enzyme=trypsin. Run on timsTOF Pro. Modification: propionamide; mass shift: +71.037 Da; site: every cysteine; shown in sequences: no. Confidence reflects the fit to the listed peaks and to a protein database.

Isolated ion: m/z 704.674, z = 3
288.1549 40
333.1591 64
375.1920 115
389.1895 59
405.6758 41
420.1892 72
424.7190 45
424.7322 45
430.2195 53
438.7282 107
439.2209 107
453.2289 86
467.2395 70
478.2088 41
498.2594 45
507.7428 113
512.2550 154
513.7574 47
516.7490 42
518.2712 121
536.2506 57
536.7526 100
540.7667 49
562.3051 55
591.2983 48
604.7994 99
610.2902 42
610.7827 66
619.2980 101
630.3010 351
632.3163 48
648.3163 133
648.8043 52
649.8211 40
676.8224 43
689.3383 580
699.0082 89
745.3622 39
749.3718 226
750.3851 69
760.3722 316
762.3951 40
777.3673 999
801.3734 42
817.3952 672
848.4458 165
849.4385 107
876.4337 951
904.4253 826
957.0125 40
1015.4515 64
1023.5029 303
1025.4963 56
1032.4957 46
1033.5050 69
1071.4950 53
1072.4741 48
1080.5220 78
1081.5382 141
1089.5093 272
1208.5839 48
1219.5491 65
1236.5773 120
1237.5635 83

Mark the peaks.
518.2712 y4 | 632.3163 y5 | 689.3383 y6 | 760.3722 y7 | 817.3952 y8 | 904.4253 y9 | 1032.4957 y10 | 516.7490 y10++ | 1089.5093 y11 | 1236.5773 y12 | 630.3010 b5 | 777.3673 b6 | 389.1895 b6++ | 876.4337 b7 | 438.7282 b7++ | 1023.5029 b8 | 512.2550 b8++ | 1080.5220 b9 | 540.7667 b9++ | 1208.5839 b10 | 604.7994 b10++ | 648.3163 b11++ | 676.8224 b12++ | 1015.4515 y10-NH3 | 507.7428 y10-H2O++ | 1071.4950 y11-H2O | 1072.4741 y11-NH3 | 536.2506 y11-H2O++ | 1219.5491 y12-NH3 | 749.3718 a6 | 848.4458 a7 | 420.1892 internal FGQS

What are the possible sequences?
1) FRPDNFVFGQSGAGNNWAK (0.99)

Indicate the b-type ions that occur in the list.
b5, b6, b7, b8, b9, b10, b11 and b12.